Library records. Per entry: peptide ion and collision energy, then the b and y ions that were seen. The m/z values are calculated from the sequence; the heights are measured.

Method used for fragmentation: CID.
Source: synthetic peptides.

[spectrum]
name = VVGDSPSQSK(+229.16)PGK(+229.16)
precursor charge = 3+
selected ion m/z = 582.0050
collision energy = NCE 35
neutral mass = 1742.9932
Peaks
199.144 (6) <b2>
265.679 (2) <y3^2+>
371.193 (5) <b4>
376.276 (2) <y1>
433.297 (2) <y2>
444.308 (9) <y4^2+>
458.225 (18) <b5>
487.824 (17) <y5^2+>
530.350 (88) <y3>
551.853 (11) <y6^2+>
555.277 (9) <b6>
595.369 (5) <y7^2+>
607.833 (64) <b10^2+>
642.309 (1) <b7>
643.895 (59) <y8^2+>
656.359 (3) <b11^2+>
687.411 (25) <y9^2+>
744.925 (7) <y10^2+>
770.368 (3) <b8>
773.435 (100) <y11^2+>
822.970 (2) <y12^2+>
857.400 (3) <b9>

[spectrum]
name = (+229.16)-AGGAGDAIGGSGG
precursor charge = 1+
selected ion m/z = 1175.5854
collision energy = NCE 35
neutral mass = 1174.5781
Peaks
358.229 (2) <b2>
415.250 (4) <b3>
486.287 (7) <b4>
543.309 (5) <b5>
658.336 (100) <b6>
729.373 (39) <b7>
842.457 (48) <b8>
875.385 (4) <y12>
899.478 (16) <b9>
956.500 (17) <b10>
1043.532 (25) <b11>
1100.553 (22) <b12>

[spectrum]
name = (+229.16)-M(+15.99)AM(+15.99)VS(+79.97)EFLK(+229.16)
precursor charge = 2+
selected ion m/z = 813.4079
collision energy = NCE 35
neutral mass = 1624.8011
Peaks
376.276 (100) <y1>
377.206 (37) <b1>
448.243 (21) <b2>
466.738 (3) <y5^2+>
489.360 (51) <y2>
595.278 (23) <b3>
636.428 (78) <y3>
694.347 (35) <b4>
861.345 (12) <b5>
932.469 (27) <y5>
990.388 (10) <b6>
1031.538 (14) <y6>
1137.456 (14) <b7>
1178.573 (11) <y7>
1249.610 (26) <y8>
1250.540 (49) <b8>

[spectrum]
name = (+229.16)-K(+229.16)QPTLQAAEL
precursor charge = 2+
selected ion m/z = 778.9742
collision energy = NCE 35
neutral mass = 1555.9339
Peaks
513.839 (10) <b5^2+>
577.869 (30) <b6^2+>
587.428 (6) <b1>
613.387 (29) <b7^2+>
648.906 (36) <b8^2+>
713.427 (100) <b9^2+>
715.487 (13) <b2>
842.462 (2) <y8>
913.587 (2) <b4>
970.520 (1) <y9>
1026.671 (6) <b5>
1154.730 (3) <b6>
1225.767 (1) <b7>

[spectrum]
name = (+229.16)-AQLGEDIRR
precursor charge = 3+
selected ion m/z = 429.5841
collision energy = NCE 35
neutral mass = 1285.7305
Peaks
166.114 (1) <y2^2+>
175.119 (24) <y1>
222.656 (100) <y3^2+>
280.169 (19) <y4^2+>
301.207 (11) <b1>
331.220 (2) <y2>
344.690 (1) <y5^2+>
373.201 (3) <y6^2+>
444.304 (2) <y3>
493.773 (1) <y8^2+>
542.350 (16) <b3>
556.817 (17) <b8^2+>
559.331 (3) <y4>
599.371 (7) <b4>
728.414 (14) <b5>
745.395 (2) <y6>
843.441 (52) <b6>
956.525 (1) <b7>

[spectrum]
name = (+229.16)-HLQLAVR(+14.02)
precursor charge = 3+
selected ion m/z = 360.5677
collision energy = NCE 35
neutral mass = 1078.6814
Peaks
184.118 (2) <b1^2+>
189.135 (14) <y1>
236.666 (2) <y4^2+>
240.660 (3) <b2^2+>
288.203 (8) <y2>
300.695 (4) <y5^2+>
304.690 (100) <b3^2+>
367.229 (26) <b1>
396.750 (5) <b5^2+>
472.324 (52) <y4>
480.313 (22) <b2>
600.383 (6) <y5>
608.372 (7) <b3>

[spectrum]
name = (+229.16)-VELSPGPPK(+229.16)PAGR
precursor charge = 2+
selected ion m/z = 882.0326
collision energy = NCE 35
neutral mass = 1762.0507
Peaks
329.239 (14) <b1>
400.230 (16) <y4>
458.281 (48) <b2>
476.301 (3) <y7^2+>
504.811 (6) <y8^2+>
553.338 (16) <y9^2+>
571.365 (35) <b3>
596.854 (7) <y10^2+>
653.396 (9) <y11^2+>
658.397 (55) <b4>
682.421 (9) <b9^2+>
717.917 (3) <y12^2+>
730.948 (2) <b10^2+>
755.450 (4) <b5>
757.488 (3) <y5>
766.466 (4) <b11^2+>
794.977 (9) <b12^2+>
812.472 (16) <b6>
854.541 (13) <y6>
909.524 (4) <b7>
951.594 (19) <y7>
1008.615 (12) <y8>
1105.668 (100) <y9>
1192.700 (36) <y10>
1305.784 (19) <y11>
1363.835 (11) <b9>
1434.827 (17) <y12>
1531.925 (1) <b11>
1588.946 (4) <b12>